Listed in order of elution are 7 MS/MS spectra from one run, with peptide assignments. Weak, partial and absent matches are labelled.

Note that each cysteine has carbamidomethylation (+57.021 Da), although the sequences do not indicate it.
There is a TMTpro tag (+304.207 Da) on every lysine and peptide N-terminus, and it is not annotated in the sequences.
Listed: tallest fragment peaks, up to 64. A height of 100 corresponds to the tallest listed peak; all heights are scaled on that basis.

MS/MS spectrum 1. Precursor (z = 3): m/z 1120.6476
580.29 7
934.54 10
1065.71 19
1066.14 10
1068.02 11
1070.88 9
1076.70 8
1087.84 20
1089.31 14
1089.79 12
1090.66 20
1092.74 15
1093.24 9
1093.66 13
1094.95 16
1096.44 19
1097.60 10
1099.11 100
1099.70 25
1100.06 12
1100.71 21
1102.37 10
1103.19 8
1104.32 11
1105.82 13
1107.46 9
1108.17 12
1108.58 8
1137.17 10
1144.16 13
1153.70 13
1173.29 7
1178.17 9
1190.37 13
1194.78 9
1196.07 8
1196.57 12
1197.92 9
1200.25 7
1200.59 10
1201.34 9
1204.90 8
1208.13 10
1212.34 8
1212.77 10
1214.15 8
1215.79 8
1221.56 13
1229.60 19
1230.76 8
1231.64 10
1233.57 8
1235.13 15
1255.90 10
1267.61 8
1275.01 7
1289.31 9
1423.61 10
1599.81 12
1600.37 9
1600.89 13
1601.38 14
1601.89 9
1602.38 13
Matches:
- ATKEQLKGVM(+15.99)DNFAAFVEK as its M+1 isotope, probability 60%
Interpreted peaks: 1229.60 is y8, 1065.71 is b11 2+, 1196.57 is b13 2+, 1231.64 is b14 2+, 934.54 is b9 2+, 1230.76 is y8 13C, 1267.61 is b15 2+, 580.29 is y2

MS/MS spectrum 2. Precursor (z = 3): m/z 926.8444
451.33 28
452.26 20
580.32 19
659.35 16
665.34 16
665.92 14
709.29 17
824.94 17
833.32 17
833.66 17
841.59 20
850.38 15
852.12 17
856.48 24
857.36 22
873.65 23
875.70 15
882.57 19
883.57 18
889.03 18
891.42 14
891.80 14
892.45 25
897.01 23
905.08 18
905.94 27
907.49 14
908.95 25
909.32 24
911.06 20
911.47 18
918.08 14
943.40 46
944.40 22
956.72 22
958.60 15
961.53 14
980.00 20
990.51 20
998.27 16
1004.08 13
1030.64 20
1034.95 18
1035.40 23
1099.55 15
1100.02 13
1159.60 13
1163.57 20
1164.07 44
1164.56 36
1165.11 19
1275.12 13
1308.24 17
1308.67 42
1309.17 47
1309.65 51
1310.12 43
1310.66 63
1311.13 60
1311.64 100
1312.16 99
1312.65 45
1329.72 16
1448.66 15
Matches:
- FQEFSPNYMGLEFKK as its M+1 isotope, probability 99%
Protein's organism: Macaca mulatta
Interpreted peaks: 943.40 is b5, 1164.56 is b14 2+, 451.33 is y1, 856.48 is b4, 1035.40 is y12 2+, 944.40 is b5 13C, 1163.57 is y14 2+, 1030.64 is y3, 709.29 is b3, 659.35 is b8 2+, 1329.72 is y6, 1099.55 is y13 2+, 1448.66 is b9, 961.53 is y11 2+, 918.08 is y10 2+, 1159.60 is y4

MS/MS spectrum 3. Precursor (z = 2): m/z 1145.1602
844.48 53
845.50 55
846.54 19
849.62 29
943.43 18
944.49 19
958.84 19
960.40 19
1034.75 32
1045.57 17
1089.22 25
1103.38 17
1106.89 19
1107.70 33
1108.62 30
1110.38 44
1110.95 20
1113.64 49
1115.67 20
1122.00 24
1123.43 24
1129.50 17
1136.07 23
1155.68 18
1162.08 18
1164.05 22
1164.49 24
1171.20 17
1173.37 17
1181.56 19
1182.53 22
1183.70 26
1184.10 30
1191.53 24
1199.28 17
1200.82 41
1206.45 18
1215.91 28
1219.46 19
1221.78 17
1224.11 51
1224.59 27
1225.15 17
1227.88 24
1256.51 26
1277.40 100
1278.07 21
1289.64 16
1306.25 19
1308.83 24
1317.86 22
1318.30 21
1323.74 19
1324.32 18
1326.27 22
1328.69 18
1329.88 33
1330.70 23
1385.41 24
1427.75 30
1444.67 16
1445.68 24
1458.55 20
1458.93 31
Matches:
- TLQALEFHTVPFQLLAR as its M+1 isotope, probability 30%
Interpreted peaks: 844.48 is y7, 1107.70 is b7, 1427.75 is b10-NH3, 1181.56 is y10, 960.40 is b6, 943.43 is y8 or b6-NH3, 1328.69 is y11 or b9-NH3, 1444.67 is b10

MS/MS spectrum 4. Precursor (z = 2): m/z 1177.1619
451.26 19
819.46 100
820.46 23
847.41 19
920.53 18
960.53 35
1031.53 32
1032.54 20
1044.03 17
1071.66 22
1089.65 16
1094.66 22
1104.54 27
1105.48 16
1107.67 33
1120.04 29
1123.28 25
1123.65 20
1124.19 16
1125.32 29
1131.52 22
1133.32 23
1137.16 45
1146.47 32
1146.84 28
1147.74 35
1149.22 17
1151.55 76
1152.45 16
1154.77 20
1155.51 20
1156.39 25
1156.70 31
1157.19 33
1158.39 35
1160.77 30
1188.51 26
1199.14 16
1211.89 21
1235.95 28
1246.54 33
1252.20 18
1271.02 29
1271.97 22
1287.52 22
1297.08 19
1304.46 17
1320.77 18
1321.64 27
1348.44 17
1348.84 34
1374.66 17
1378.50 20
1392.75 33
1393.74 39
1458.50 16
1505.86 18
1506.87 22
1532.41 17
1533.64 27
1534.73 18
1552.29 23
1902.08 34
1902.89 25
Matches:
- NLEWIAGGTWTPSALK as its M+1 isotope, probability 75%
Interpreted peaks: 819.46 is y5, 960.53 is b5, 1902.08 is b15, 1392.75 is y11, 1246.54 is b9, 1031.53 is b6, 1321.64 is y10, 1533.64 is b11, 1902.89 is b15 13C, 820.46 is y5 13C, 1071.66 is b7-NH3, 1032.54 is b6 13C, 451.26 is y1, 847.41 is b4, 1505.86 is y12, 1534.73 is b11 13C, 920.53 is y6, 1374.66 is y11-H2O, 1089.65 is y7-NH3

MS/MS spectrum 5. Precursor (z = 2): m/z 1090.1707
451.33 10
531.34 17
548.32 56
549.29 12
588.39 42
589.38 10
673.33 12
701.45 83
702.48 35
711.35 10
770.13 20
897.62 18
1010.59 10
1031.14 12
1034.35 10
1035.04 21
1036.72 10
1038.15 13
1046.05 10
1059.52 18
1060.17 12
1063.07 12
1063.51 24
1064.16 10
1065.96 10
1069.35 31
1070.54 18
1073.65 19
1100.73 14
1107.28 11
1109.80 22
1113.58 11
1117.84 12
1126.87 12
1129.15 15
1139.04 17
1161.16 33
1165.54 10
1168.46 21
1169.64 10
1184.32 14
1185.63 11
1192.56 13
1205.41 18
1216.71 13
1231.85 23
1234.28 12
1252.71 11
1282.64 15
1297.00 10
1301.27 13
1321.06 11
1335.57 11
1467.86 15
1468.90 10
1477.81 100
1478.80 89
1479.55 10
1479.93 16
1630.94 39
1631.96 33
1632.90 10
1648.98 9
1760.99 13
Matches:
- ILGIPVIVTEQ(+0.98)YPK, probability 70%
- ILGIPVIVTEQYPK as its M+1 isotope, probability 20%
Either deamidation, or the instrument picked a heavier isotope.
Interpreted peaks (top candidate): 1478.80 is y10, 701.45 is b4, 548.32 is y2, 588.39 is b3, 702.48 is b4 13C, 1109.80 is b8, 897.62 is b6, 1070.54 is y6, 531.34 is b2, 1282.64 is y8, 549.29 is y2 13C, 589.38 is b3 13C, 711.35 is y3, 1169.64 is y7, 451.33 is y1, 1010.59 is b7, 1648.98 is y12

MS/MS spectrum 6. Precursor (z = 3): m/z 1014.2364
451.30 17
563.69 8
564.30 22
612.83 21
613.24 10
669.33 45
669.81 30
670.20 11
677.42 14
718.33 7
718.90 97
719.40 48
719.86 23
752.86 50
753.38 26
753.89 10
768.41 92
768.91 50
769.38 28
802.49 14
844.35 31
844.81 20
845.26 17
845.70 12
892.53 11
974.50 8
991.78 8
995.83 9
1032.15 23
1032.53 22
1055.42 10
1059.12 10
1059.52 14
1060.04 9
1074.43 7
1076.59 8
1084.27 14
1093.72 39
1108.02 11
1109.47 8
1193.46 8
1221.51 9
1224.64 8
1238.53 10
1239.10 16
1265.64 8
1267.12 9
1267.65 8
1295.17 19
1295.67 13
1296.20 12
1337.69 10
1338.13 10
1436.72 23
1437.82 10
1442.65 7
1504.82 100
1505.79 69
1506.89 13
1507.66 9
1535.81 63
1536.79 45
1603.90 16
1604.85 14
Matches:
- LRCDFEVLVVPWQNSSQLLK as its M+1 isotope, probability 99%
Interpreted peaks: 1504.82 is y10, 718.90 is b9 2+, 768.41 is b10 2+, 1505.79 is y10 13C, 1535.81 is b10, 752.86 is y10 2+, 669.33 is b8 2+, 1536.79 is b10 13C, 1093.72 is y7, 1436.72 is b9, 564.30 is y2, 612.83 is b7 2+, 1295.17 is b19 2+, 451.30 is y1, 1239.10 is b18 2+, 1603.90 is y11, 1604.85 is y11 13C, 802.49 is y11 2+, 677.42 is y3, 892.53 is y5, 1437.82 is b9 13C, 1337.69 is b8, 974.50 is b13 2+, 1076.59 is y7-NH3, 1224.64 is b7, 1074.43 is b15 2+

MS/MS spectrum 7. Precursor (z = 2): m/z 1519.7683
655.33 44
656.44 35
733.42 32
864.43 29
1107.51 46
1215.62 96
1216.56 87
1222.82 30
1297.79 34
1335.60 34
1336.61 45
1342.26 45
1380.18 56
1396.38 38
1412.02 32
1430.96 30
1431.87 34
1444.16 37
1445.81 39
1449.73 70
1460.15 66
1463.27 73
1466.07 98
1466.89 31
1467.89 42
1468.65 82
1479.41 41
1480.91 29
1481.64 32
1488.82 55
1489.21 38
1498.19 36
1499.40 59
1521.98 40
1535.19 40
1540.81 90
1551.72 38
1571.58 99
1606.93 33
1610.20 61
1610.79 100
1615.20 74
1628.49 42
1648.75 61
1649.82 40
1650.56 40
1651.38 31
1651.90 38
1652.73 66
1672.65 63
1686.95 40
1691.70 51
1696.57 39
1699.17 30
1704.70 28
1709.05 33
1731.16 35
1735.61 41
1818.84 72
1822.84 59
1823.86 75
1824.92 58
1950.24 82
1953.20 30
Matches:
- LEWMGWINTDTGN(+0.98)PTYAQGFK, probability 55%
- LEWMGWINTDTGNPTYAQ(+0.98)GFK, probability 25%
- LEWMGWIN(+0.98)TDTGNPTYAQGFK, probability 10%
The peaks do not settle the modification site.
Interpreted peaks (top candidate): 1215.62 is y8, 1216.56 is y8 13C, 1823.86 is b13, 1818.84 is y14, 1824.92 is b13 13C, 1488.82 is y11, 1107.51 is b6, 655.33 is y3, 1651.90 is b11, 733.42 is b3, 864.43 is b4, 1704.70 is y13

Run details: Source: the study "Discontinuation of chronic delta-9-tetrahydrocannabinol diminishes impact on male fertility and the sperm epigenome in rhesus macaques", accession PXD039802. The sample originates from Macaca mulatta. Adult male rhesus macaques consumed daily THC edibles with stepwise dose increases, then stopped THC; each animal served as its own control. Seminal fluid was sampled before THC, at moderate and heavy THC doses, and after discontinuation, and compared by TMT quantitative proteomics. Digest: trypsin. MS/MS acquired on Orbitrap Fusion. Fragment m/z values are accurate only to about 0.5.